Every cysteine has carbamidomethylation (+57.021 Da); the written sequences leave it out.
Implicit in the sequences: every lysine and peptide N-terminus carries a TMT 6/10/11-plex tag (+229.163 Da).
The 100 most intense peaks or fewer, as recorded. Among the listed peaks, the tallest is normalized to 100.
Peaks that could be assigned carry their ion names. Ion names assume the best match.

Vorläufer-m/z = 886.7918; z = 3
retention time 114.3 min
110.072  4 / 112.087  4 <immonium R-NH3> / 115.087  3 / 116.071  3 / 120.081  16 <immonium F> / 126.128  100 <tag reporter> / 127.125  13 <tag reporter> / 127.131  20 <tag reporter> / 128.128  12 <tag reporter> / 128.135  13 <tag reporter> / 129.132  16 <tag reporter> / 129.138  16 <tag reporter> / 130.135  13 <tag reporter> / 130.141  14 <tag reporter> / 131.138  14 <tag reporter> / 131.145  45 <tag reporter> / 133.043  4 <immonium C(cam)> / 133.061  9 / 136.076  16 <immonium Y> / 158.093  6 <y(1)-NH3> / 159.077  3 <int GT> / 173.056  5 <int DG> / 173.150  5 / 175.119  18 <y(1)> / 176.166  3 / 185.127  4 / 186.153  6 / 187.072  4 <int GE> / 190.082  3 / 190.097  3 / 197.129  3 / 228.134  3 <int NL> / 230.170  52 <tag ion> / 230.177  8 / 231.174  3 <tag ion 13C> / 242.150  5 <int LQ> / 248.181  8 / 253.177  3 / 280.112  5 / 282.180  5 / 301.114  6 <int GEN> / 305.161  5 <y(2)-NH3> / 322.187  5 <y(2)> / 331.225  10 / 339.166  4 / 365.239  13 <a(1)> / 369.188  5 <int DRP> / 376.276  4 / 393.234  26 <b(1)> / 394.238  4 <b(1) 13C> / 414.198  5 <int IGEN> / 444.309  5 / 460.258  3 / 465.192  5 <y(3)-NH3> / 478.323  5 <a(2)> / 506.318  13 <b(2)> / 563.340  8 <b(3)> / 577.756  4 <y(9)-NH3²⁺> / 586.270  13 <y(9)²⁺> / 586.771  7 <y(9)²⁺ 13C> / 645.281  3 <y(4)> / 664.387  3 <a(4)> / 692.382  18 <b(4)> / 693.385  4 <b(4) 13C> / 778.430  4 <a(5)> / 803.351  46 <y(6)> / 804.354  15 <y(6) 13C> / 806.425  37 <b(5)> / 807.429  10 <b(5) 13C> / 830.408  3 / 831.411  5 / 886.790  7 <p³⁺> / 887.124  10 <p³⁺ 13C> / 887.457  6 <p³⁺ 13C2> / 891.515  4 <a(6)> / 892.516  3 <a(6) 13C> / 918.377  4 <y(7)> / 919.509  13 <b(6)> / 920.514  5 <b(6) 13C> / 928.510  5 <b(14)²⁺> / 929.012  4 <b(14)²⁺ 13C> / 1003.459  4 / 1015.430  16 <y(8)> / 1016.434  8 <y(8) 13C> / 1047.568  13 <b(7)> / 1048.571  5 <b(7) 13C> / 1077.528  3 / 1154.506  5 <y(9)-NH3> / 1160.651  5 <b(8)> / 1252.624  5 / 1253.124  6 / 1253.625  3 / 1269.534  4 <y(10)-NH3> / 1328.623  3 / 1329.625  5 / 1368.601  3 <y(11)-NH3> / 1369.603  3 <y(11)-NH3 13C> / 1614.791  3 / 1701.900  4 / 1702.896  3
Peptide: YIGENLQLLVDRPDGTYCFR, almost certain, 99%
Elemental formula: C116[13C]4H185N30[15N]O35S | Calculated mass: 2657.3475 Da | Matched intensity: 85% | Bond coverage: 15 of 19 | Protein match: 60S ribosome subunit biogenesis protein NIP7 homolog (NIP7, Q9Y221) | Position in protein: 19-38 | Taxon: Homo sapiens | Stretches of unproven order: L9-D11, G15-T16, Y17-C18

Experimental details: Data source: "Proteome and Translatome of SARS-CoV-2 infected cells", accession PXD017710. Taxonomy: Homo sapiens. Conditions of this sample: run type: fraction series; material: cells; fraction: 5. Proteolysis was carried out with trypsin. Fragmentation: HCD; instrument: Q Exactive HF.